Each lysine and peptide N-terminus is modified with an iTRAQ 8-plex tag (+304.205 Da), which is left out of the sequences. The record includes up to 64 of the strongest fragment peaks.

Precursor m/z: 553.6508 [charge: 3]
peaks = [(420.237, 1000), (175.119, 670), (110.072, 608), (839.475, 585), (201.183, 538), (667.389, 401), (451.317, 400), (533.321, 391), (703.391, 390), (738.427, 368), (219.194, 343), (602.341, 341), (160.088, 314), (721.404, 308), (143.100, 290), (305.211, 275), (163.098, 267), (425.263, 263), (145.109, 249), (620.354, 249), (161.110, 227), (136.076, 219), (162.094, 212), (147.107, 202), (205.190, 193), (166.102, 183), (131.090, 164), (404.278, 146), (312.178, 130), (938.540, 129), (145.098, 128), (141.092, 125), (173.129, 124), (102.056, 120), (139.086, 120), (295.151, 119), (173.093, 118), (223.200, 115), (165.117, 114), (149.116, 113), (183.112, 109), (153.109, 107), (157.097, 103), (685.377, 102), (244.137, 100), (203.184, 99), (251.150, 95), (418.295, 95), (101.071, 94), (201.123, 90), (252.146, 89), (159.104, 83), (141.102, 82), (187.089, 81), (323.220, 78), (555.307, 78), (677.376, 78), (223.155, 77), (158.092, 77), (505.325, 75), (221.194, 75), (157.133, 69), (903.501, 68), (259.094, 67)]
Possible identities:
1) DISTVTALELHR - secure
Mods: only the fixed ones
Theoretical neutral mass: 1657.9306 Da
Cleavages seen: 10 of 11
Measured neutral mass: 1657.931 Da
Order not shown by the fragments: L8-E9
Peaks accounted for:
m/z 175.12: y1
m/z 312.18: y2
m/z 425.26: y3
m/z 667.39: y5
m/z 738.43: y6
m/z 839.48: y7
m/z 938.54: y8
m/z 420.24: b1
m/z 533.32: b2
m/z 620.35: b3
m/z 721.40: b4
m/z 158.09: y1-NH3
m/z 295.15: y2-NH3
m/z 555.31: y10-NH3++
m/z 602.34: b3-H2O
m/z 703.39: b4-H2O
m/z 903.50: b6-H2O
m/z 505.33: a2
m/z 145.10: internal-TA-CO
m/z 173.09: internal-TA
m/z 173.13: internal-IS-CO
m/z 183.11: internal-IS-H2O
m/z 201.12: internal-IS
m/z 223.16: internal-LH-CO
m/z 251.15: internal-LH
m/z 102.06: imm. E
m/z 110.07: imm. H
m/z 305.21: intact tag

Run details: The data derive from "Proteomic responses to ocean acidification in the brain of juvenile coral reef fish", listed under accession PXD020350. The sample under study is from Acanthochromis polyacanthus. The study examines how elevated CO2 (short-term, long-term developmental and inter-generational exposure) affects the brain proteome of 5-week-old juvenile spiny damselfish whose parents were either behaviourally sensitive or tolerant to elevated CO2. Pools of three brains per treatment and parental phenotype were labelled with iTRAQ 8-plex, giving two experiments (two family lines) each mixing four CO2 treatments for two parental phenotypes. Recorded for this sample: material: whole brain; time: juvenile, 5 weeks old; extract: protein, tryptic peptides, SCX fractionated; mixed channels: control and elevated CO2 (short-term, long-term, inter-generational) for sensitive and tolerant parental phenotypes. The sample was digested using trypsin. Spectrometer: Q Exactive HF.